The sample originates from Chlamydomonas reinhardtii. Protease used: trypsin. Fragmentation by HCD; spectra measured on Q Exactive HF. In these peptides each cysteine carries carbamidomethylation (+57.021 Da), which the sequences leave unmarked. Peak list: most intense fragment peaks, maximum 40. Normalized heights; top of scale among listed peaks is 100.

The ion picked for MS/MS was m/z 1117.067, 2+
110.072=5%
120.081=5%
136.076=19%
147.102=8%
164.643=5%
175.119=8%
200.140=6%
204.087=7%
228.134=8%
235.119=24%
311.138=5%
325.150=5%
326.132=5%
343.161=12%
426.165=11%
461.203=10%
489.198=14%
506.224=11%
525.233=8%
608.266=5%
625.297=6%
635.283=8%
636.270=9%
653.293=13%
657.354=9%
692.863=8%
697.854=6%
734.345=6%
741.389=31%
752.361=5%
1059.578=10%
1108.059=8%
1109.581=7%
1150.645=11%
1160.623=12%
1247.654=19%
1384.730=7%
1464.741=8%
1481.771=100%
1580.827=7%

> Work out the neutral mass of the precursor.
2232.119 Da; that is (m/z − 1.00728) times 2.

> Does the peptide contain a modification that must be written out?
No.

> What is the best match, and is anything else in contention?
* QVDYFVPHSTGGPSTLSLTAR (prob. 0.99)

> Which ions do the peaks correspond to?
y1 at 175.119, y11 at 1059.578, y12 at 1160.623, y13 at 1247.654, y14++ at 692.863, y15 at 1481.771, y15++ at 741.389, y16 at 1580.827, b2 at 228.134, b3 at 343.161, b4 at 506.224, b5 at 653.293, b6 at 752.361, y15-NH3 at 1464.741, b3-H2O at 325.150, b3-NH3 at 326.132, b4-NH3 at 489.198, b5-H2O at 635.283, b5-NH3 at 636.270, b6-H2O at 734.345, a2 at 200.140, a5 at 625.297, precursor-H2O++ at 1108.059, int PH at 235.119, int YF at 311.138, int DYF at 426.165, int VDYF at 525.233, imm(H) at 110.072, imm(F) at 120.081, imm(Y) at 136.076

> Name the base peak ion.
The ion observed at m/z 1481.771 is y15. It represents the last 15 residues (PHSTGGPSTLSLTAR), charge 1+.